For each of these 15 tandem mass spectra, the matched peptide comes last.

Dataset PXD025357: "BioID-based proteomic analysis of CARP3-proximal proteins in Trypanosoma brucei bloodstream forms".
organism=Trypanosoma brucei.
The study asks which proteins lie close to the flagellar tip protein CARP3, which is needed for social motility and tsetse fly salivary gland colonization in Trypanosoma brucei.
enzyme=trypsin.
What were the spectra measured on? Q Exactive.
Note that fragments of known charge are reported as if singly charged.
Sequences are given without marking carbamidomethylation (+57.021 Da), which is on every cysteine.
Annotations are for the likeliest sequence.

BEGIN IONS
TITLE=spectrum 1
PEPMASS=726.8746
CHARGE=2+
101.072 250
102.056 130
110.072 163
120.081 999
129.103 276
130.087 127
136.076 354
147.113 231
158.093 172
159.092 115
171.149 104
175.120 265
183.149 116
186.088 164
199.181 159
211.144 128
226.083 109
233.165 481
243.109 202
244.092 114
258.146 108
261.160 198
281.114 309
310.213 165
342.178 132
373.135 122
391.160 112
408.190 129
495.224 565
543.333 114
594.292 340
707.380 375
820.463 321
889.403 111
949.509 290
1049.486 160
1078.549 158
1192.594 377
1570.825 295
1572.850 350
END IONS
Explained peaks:
ion	m/z
imm(E)	102.056
imm(F)	120.081
y1-H2O	129.103
y1-NH3	130.087
y1	147.113
internal-NE-H2O	226.083
a2	233.165
internal-NE	244.092
b2	261.160
internal-NEE	373.135
y3-NH3	391.160
y3	408.190
y4	495.224
y5	594.292
y6	707.380
y7	820.463
y8	949.509
y9	1078.549
y10	1192.594
Candidates, best first:
* IFNEELLVSCTK | 99%
Molecular formula: C64H105N15O21S | Error: +1.1 ppm | Neutral mass: 1451.735 Da | Order not shown by the fragments: I1-F2, C10-T11

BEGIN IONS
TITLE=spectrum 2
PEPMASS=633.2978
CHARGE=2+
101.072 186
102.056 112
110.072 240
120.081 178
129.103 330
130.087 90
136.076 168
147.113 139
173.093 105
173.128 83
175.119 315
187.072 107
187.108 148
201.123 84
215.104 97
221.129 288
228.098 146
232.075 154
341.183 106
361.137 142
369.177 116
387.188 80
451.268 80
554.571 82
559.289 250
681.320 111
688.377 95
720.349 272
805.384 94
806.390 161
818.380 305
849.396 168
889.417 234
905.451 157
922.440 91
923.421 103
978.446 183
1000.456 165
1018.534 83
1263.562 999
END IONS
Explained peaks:
ion	m/z
imm(Q)	101.072
imm(H)	110.072
imm(F)	120.081
imm(Y)	136.076
y1	175.119
a2	221.129
y3	451.268
y5	681.320
y6	818.380
y7	889.417
y8-NH3	1000.456
Candidates, best first:
* TFQAHDDYIR | 99%
Molecular formula: C56H80N16O18 | Error: -2.1 ppm | Neutral mass: 1264.581 Da | Order not shown by the fragments: T1-Q3, Y8-I9

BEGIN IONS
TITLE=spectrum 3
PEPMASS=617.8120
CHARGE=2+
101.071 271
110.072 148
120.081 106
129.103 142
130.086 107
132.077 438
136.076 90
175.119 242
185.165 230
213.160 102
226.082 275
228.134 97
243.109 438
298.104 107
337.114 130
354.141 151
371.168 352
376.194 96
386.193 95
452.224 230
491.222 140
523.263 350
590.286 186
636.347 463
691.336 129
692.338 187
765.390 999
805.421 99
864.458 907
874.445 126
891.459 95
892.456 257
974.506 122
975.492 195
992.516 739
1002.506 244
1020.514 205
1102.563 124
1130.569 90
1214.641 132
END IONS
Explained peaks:
ion	m/z
imm(Q)	101.071
imm(Y)	136.076
y1	175.119
b2-NH3	226.082
internal-QV	228.134
b2	243.109
b3-NH3	354.141
b3	371.168
y3	452.224
y4	523.263
y5	636.347
y6	765.390
y7	864.458
y8-H2O	974.506
y8-NH3	975.492
y8	992.516
y9-H2O	1102.563
Candidates, best first:
* NQQVELAYNR | 99%
Molecular formula: C52H83N17O18 | Error: -0.6 ppm | Neutral mass: 1233.609 Da | Order not shown by the fragments: N1-Q2, Y8-N9

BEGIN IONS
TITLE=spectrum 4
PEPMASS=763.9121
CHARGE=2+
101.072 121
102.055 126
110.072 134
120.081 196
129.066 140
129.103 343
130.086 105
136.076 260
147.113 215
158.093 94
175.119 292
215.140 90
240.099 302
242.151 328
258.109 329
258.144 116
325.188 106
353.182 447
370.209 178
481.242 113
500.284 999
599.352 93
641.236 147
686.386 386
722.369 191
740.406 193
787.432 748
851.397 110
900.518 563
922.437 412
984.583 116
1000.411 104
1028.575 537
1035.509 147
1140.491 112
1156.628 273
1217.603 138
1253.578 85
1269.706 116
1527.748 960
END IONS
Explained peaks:
ion	m/z
imm(Q)	101.072
a1	102.055
y1-NH3	158.093
y1	175.119
internal-LT	215.140
b2-H2O	240.099
internal-QL	242.151
b2	258.109
b3-H2O	353.182
internal-QLQ	370.209
b4-H2O	481.242
y4	500.284
y5	599.352
y6	686.386
y7	787.432
y8	900.518
y9	1028.575
y10	1156.628
Candidates, best first:
* EQLQQLTSVPVER | 99%
Molecular formula: C65H111N19O23 | Error: -0.2 ppm | Neutral mass: 1525.810 Da | Order not shown by the fragments: E1-Q2, P10-E12

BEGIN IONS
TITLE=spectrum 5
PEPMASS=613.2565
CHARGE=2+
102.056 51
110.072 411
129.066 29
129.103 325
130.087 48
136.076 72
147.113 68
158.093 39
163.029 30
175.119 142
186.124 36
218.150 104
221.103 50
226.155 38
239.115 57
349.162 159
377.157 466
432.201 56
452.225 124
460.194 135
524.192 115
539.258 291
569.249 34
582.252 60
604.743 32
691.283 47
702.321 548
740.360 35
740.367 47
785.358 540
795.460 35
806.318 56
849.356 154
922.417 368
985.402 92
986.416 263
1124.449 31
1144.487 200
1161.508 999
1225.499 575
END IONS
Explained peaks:
ion	m/z
imm(H)	110.072
imm(Y)	136.076
y1-NH3	158.093
y1	175.119
a3	349.162
b3	377.157
y4	452.225
b4-CH4SO	460.194
b4	524.192
y5	539.258
precursor-NH3²⁺	604.743
y6	702.321
y7-CH4SO	785.358
y7	849.356
y8-CH4SO	922.417
y8	986.416
precursor	1225.499
Candidates, best first:
* [-17.0265]-QQHM[+15.9949]YSGGYR | 99%
Molecular formula: C52H72N16O17S | Error: +0.2 ppm | Neutral mass: 1224.498 Da | Order not shown by the fragments: Q1-Q2, G7-Y9

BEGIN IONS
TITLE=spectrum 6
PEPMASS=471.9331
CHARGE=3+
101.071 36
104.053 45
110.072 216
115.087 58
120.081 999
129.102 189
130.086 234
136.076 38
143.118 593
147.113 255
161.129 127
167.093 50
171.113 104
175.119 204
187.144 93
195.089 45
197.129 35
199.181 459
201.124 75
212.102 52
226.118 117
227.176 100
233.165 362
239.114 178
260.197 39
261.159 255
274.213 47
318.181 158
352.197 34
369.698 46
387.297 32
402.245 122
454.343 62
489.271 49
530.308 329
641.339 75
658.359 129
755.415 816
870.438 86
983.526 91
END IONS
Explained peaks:
ion	m/z
imm(Q)	101.071
imm(F)	120.081
a2	143.118
b2	171.113
y1	175.119
internal-II-CO	199.181
internal-PQ	226.118
internal-II	227.176
internal-LF-CO	233.165
internal-LF	261.159
b3	318.181
y6-NH3²⁺	369.698
y3	402.245
internal-FIID	489.271
y4	530.308
y5-NH3	641.339
y5	658.359
y6	755.415
y7	870.438
y8	983.526
Candidates, best first:
* GLFIIDPQQNLR | 99%
Molecular formula: C64H104N18O18 | Error: -0.1 ppm | Neutral mass: 1412.777 Da | Order not shown by the fragments: G1-L2, N10-L11

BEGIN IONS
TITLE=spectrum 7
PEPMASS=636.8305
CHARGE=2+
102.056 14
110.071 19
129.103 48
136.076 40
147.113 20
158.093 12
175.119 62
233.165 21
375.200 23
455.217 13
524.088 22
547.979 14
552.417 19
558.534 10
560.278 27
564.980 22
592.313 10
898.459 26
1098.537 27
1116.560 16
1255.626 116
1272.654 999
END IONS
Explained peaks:
ion	m/z
imm(E)	102.056
y1-NH3	158.093
y1	175.119
y3	375.200
b7	898.459
b9	1098.537
y9	1116.560
precursor	1272.654
Candidates, best first:
* RLEEQLEAER | 90%
Molecular formula: C52H89N17O20 | Error: -0.4 ppm | Neutral mass: 1271.646 Da | Order not shown by the fragments: L2-E7, A8-E9

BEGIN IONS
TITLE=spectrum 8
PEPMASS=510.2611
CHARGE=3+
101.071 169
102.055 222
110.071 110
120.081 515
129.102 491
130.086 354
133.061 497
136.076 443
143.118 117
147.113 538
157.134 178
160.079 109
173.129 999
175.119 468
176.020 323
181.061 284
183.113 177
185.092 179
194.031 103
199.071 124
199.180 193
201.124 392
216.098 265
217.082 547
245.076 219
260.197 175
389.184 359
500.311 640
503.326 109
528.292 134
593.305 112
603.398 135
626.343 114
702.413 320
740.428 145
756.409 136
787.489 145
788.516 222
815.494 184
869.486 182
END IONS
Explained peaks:
ion	m/z
imm(Q)	101.071
imm(E)	102.055
imm(H)	110.071
y1-H2O	129.102
y1-NH3	130.086
y1	147.113
a2	217.082
b2	245.076
y2	260.197
y4	528.292
y6	756.409
y7	869.486
Candidates, best first:
* DESQTVLLDHMLK | 99%
Molecular formula: C65H109N17O23S | Error: +0.8 ppm | Neutral mass: 1527.761 Da | Order not shown by the fragments: D1-E2, S3-V6, L8-D9, H10-M11

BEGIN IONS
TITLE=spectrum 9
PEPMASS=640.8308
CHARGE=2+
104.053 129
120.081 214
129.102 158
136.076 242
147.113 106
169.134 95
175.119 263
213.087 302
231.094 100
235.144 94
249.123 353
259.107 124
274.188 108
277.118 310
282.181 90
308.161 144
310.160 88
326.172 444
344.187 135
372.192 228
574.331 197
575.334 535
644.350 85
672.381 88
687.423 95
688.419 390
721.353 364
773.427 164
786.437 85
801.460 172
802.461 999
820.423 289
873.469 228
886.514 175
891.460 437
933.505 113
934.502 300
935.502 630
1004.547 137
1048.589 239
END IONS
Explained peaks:
ion	m/z
imm(F)	120.081
y1-H2O	129.102
y1	147.113
a2	249.123
b2-H2O	259.107
b2	277.118
b3-H2O	372.192
y6	721.353
y7	820.423
y8	891.460
y9	1004.547
Candidates, best first:
* EFIAVCSDLVK | 99%
Molecular formula: C57H93N13O18S | Error: -0.9 ppm | Neutral mass: 1279.647 Da | Order not shown by the fragments: E1-F2, C6-V10

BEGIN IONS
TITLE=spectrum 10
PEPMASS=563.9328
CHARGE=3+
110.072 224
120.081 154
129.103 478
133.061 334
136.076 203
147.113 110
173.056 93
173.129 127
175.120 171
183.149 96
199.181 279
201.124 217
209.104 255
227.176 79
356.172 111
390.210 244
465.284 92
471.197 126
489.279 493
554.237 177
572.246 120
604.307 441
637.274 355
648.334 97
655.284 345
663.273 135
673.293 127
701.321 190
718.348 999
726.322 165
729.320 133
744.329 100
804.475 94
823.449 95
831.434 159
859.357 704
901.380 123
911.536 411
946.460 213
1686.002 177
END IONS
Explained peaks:
ion	m/z
imm(H)	110.072
imm(F)	120.081
y1	175.120
b2	209.104
b3	356.172
y3	390.210
b4	471.197
y4	489.279
b5-H2O	554.237
b5	572.246
y5	604.307
b6-H2O	655.284
b6	673.293
y6-NH3	701.321
y6	718.348
b7-H2O	726.322
b7	744.329
y7	831.434
b8	859.357
y8	946.460
Candidates, best first:
* HAFDTTADINDVNTR | 99%
Molecular formula: C70H108N22O27 | Error: +0.7 ppm | Neutral mass: 1688.777 Da | Order not shown by the fragments: H1-A2, N13-T14

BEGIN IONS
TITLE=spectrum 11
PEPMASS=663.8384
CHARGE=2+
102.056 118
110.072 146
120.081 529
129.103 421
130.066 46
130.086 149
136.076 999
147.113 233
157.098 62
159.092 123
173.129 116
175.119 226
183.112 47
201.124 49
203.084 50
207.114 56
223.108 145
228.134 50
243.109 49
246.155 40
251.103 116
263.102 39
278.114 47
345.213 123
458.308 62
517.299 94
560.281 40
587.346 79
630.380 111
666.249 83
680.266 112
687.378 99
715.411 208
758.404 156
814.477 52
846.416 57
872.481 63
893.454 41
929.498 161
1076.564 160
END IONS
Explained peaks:
ion	m/z
imm(E)	102.056
imm(F)	120.081
imm(Y)	136.076
y1	175.119
a2	223.108
internal-VQ	228.134
b2	251.103
internal-FD	263.102
y4	458.308
y5	587.346
y6	715.411
y7	814.477
y8	929.498
y9	1076.564
Candidates, best first:
* YSFDVQEAIVR | 99%
Molecular formula: C60H91N15O19 | Error: +0.5 ppm | Neutral mass: 1325.662 Da | Order not shown by the fragments: Y1-S2, A8-V10

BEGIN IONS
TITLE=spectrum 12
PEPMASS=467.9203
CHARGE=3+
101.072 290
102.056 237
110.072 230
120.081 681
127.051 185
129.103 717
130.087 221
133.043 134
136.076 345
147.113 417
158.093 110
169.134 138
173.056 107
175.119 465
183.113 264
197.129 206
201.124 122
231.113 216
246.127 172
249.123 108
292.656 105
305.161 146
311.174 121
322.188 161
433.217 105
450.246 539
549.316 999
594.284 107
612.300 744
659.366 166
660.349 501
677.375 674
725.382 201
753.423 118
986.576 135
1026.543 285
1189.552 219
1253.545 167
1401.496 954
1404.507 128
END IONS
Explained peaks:
ion	m/z
imm(Q)	101.072
imm(F)	120.081
y1-NH3	158.093
internal-PV-CO	169.134
b2	173.056
y1	175.119
internal-PV	197.129
y2-NH3	305.161
y2	322.188
y3-NH3	433.217
y3	450.246
y4	549.316
b6-H2O	594.284
b6	612.300
y5-NH3	660.349
y5	677.375
b7	725.382
y8	986.576
Candidates, best first:
* GDDKPVIQVQFR | 99%
Molecular formula: C62H100N18O19 | Error: -1.5 ppm | Neutral mass: 1400.739 Da | Order not shown by the fragments: G1-D2, D3-K4, P5-V6

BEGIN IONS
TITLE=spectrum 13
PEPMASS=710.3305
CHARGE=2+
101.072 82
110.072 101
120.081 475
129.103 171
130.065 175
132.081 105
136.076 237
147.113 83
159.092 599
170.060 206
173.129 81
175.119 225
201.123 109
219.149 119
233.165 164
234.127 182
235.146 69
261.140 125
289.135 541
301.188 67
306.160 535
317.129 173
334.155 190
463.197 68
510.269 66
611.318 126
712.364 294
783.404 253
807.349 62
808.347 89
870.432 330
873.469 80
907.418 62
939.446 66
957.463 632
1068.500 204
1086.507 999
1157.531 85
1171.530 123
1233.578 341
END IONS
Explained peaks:
ion	m/z
imm(F)	120.081
imm(W)	159.092
y1	175.119
a2	306.160
b2	334.155
b3	463.197
y4	510.269
y5	611.318
y6	712.364
y7	783.404
y8	870.432
y9-H2O	939.446
y9	957.463
y10-H2O	1068.500
y10	1086.507
y11	1233.578
Candidates, best first:
* WFESSATTFTSR | 99%
Molecular formula: C64H90N16O21 | Error: -0.1 ppm | Neutral mass: 1418.646 Da | Order not shown by the fragments: F9-S11

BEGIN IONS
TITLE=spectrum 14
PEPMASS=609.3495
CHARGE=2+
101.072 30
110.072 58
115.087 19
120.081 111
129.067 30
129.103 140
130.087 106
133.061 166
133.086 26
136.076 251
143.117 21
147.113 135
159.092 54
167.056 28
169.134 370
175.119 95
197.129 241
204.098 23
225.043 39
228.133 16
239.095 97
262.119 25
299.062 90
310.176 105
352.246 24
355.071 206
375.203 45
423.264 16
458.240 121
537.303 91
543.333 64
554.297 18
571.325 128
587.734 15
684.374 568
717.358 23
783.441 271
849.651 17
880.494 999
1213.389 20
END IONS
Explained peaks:
ion	m/z
imm(Q)	101.072
imm(F)	120.081
y1-H2O	129.103
y1-NH3	130.087
imm(Y)	136.076
y1	147.113
a2	197.129
internal-NL	228.133
internal-FN	262.119
y2	310.176
internal-FNL	375.203
y3	423.264
internal-PVFN	458.240
y4	537.303
internal-PVFNL	571.325
y5	684.374
y6	783.441
y7	880.494
Candidates, best first:
* [-17.0265]-QILPVFNLYK | 99%
Molecular formula: C61H92N12O14 | Error: -0.9 ppm | Neutral mass: 1216.684 Da | Order not shown by the fragments: Q1-L3

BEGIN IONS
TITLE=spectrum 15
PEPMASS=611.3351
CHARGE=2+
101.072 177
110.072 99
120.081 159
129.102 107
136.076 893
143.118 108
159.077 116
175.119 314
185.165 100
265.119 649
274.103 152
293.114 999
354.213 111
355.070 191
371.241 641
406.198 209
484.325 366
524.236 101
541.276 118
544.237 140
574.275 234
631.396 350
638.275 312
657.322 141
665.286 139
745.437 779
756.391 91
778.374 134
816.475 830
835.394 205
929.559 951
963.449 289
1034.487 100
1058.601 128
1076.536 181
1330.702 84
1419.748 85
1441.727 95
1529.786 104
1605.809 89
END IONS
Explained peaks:
ion	m/z
imm(F)	120.081
imm(Y)	136.076
y1	175.119
a2	265.119
b2	293.114
y3-NH3	354.213
y3	371.241
b3	406.198
y4	484.325
y5	631.396
y6	745.437
y7	816.475
y8	929.559
y9	1058.601
Candidates, best first:
* YELANFIPVR | 99%
Molecular formula: C58H88N14O15 | Error: +0.2 ppm | Neutral mass: 1220.656 Da | Order not shown by the fragments: P8-V9